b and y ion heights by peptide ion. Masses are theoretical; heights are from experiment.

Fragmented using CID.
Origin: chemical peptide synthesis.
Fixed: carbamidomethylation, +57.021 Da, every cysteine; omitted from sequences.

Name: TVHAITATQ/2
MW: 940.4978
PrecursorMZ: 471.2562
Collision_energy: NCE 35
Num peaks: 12
147.076 37 y1
248.124 44 y2
319.161 11 y3
338.182 4 b3
398.222 11 b8^2
409.219 7 b4
420.209 48 y4
522.303 59 b5
623.351 22 b6
694.388 37 b7
741.389 4 y7
795.436 100 b8

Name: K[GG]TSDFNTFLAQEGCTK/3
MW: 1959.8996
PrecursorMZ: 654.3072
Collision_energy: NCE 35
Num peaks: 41
216.116 2 b3^2
233.110 2 y4^2
248.160 7 y2
344.193 12 b2
347.164 7 b5^2
361.661 6 y6^2
397.179 12 y7^2
404.185 2 b6^2
408.191 24 y3
431.225 5 b3
453.721 24 y8^2
454.709 12 b7^2
465.213 72 y4
527.255 16 y9^2
528.243 33 b8^2
546.252 5 b4
577.779 15 y10^2
584.785 65 b9^2
594.255 45 y5
620.304 50 b10^2
634.801 20 y11^2
684.333 42 b11^2
693.320 6 b5
708.335 3 y12^2
722.314 56 y6
748.854 81 b12^2
765.848 4 y13^2
777.365 54 b13^2
793.351 77 y7
807.363 9 b6
809.364 5 y14^2
857.380 31 b14^2
859.888 10 y15^2
906.435 37 y8
907.904 100 b15^2
908.411 44 b7
1053.503 5 y9
1055.479 17 b8
1154.551 2 y10
1168.563 6 b9
1239.600 4 b10

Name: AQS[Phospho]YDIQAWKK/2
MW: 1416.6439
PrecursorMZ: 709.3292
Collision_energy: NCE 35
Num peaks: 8
461.287 2 y3
532.324 2 y4
609.781 3 y9^2
645.192 2 b5
660.383 100 y5
773.467 4 y6
888.494 2 y7
1051.557 4 y8

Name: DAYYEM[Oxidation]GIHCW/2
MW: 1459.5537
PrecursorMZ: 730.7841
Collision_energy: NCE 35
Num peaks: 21
350.135 17 b3
365.128 10 y2
502.187 100 y3
513.198 8 b4
548.724 1 b9^2
556.220 7 y8^2
615.271 8 y4
628.739 13 b10^2
637.752 56 y9^2
642.241 14 b5
672.292 25 y5
673.271 15 y10^2
789.276 9 b6
819.328 28 y6
846.297 5 b7
948.370 39 y7
959.382 75 b8
1096.440 11 b9
1111.434 48 y8
1256.471 5 b10
1274.497 5 y9

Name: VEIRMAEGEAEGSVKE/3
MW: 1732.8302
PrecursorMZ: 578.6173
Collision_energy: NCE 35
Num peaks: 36
229.118 7 b2
276.155 11 y2
324.664 1 y6^2
342.202 1 b3
350.694 1 b6^2
360.182 7 y7^2
375.224 4 y3
415.215 6 b7^2
443.726 3 b8^2
453.214 4 y9^2
462.256 7 y4
498.303 4 b4
508.247 39 b9^2
519.277 41 y5
543.766 20 b10^2
553.254 3 y11^2
608.287 23 b11^2
629.344 3 b5
636.798 13 b12^2
648.320 26 y6
680.314 10 b13^2
696.825 3 y13^2
700.381 9 b6
719.357 24 y7
729.848 31 b14^2
753.367 49 y14^2
793.896 100 b15^2
817.888 9 y15^2
829.424 14 b7
848.400 1 y8
886.445 4 b8
905.421 6 y9
1015.488 11 b9
1034.464 1 y10
1086.525 4 b10
1458.689 10 b14

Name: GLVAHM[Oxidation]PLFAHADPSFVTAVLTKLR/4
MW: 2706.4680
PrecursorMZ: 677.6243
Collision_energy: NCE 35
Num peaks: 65
270.181 6 b3
288.203 6 y2
315.719 6 y5^2
341.218 6 b4
365.253 10 y6^2
397.543 3 b11^3
400.771 6 y7^2
416.298 16 y3
451.295 16 y8^2
478.277 13 b5
482.949 3 y13^3
491.763 3 b9^2
491.915 3 b14^3
500.829 6 y9^2
506.628 6 y14^3
517.346 61 y4
520.926 3 b15^3
527.281 6 b10^2
552.314 19 y15^3
569.949 6 b16^3
574.364 6 y10^2
575.993 6 y16^3
595.811 32 b11^2
602.971 10 b17^3
617.880 16 y11^2
625.313 35 b6
630.430 100 y5
631.329 84 b12^2
636.654 16 b18^3
660.333 32 b19^3
666.406 71 y12^2
688.843 23 b13^2
693.356 6 b20^3
695.061 35 y19^3
722.365 13 b7
723.919 26 y13^2
729.498 42 y6
731.050 23 b21^3
737.369 3 b14^2
744.073 32 y20^3
759.438 45 y14^2
764.733 6 b22^3
780.885 32 b15^2
789.760 58 y21^3
800.535 32 y7
807.431 10 b23^3
813.439 48 y22^3
827.967 35 y15^2
835.449 13 b8
845.126 35 b24^3
846.461 42 y23^3
854.419 68 b16^2
863.486 16 y16^2
884.156 6 y24^3
901.583 42 y8
903.953 32 b17^2
937.020 13 y17^2
954.477 13 b18^2
982.518 10 b9
989.996 19 b19^2
1000.651 6 y9
1039.530 19 b20^2
1042.089 23 y19^2
1053.555 13 b10
1331.805 6 y12

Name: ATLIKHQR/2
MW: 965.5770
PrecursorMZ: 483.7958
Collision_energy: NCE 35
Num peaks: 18
173.092 5 b2
175.119 16 y1
284.669 8 y4^2
286.176 16 b3
303.178 18 y2
332.711 3 b6^2
341.211 16 y5^2
396.740 8 b7^2
397.753 50 y6^2
399.260 26 b4
440.236 100 y3
448.277 21 y7^2
527.355 5 b5
568.331 47 y4
664.414 11 b6
681.415 27 y5
792.473 8 b7
794.500 8 y6

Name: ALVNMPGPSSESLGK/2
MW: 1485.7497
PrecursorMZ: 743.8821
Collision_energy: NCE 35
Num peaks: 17
284.197 1 b3
317.218 4 y3
398.240 2 b4
404.250 1 y4
479.746 4 y10^2
529.280 24 b5
545.266 1 y11^2
602.287 2 y12^2
626.333 1 b6
651.822 10 y13^2
804.410 3 y8
861.431 4 y9
958.484 100 y10
1083.514 1 b11
1089.525 8 y11
1203.567 8 y12
1283.630 2 b13

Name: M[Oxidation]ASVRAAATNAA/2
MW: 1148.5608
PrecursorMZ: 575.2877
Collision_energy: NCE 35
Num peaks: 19
219.080 2 b2
275.135 3 y3
376.183 6 y4
387.700 2 b8^2
438.224 3 b9^2
447.220 6 y5
495.245 27 b10^2
501.770 3 y11^2
518.257 3 y6
530.764 100 b11^2
561.281 4 b5
632.318 3 b6
703.356 12 b7
745.395 3 y8
774.393 14 b8
844.464 2 y9
875.440 14 b9
931.496 3 y10
989.483 3 b10

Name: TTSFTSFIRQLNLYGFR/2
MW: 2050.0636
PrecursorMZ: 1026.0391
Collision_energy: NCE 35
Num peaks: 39
322.187 3 y2
379.209 11 y3
437.203 6 b4
505.775 3 y8^2
521.272 6 b9^2
538.251 17 b5
542.272 29 y4
583.825 9 y9^2
585.301 6 b10^2
625.283 11 b6
640.367 14 y10^2
641.843 6 b11^2
655.356 26 y5
713.901 20 y11^2
755.407 20 b13^2
757.417 29 y12^2
769.399 54 y6
772.351 11 b7
807.941 9 y13^2
865.449 11 b15^2
881.475 54 y14^2
882.483 100 y7
885.435 6 b8
924.991 29 y15^2
938.983 14 b16^2
975.515 37 y16^2
1010.542 94 y8
1041.536 26 b9
1166.643 9 y9
1169.595 20 b10
1279.727 6 y10
1282.679 29 b11
1396.722 29 b12
1426.795 3 y11
1509.806 43 b13
1672.869 31 b14
1729.891 14 b15
1848.976 17 y15
1876.959 34 b16